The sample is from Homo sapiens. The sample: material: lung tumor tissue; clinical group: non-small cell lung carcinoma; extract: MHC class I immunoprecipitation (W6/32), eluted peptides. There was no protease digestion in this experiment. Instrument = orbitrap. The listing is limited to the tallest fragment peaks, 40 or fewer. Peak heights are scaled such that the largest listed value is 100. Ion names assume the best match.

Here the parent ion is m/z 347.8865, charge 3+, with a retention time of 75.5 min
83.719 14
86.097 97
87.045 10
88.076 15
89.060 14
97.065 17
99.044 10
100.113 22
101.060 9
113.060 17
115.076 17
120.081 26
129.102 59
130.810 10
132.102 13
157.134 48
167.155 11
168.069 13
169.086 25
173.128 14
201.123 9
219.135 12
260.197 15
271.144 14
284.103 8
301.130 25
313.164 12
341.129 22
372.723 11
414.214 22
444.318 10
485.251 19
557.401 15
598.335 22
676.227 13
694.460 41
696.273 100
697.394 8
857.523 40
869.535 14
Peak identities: 86.097: immonium L/I; 157.134: a2; 694.460: y6; 857.523: y7; 598.335: b5; 414.214: internal LYH; 485.251: b4; 557.401: y5; 260.197: y2; 132.102: y1; 444.318: y4
Best match: ALYHLAIKL - very high
Mods: none; Formula: C51H84N12O11; Intensity explained: 38%; Protein's organism: Homo sapiens; Order taken from the database: A1-L2, A6-I7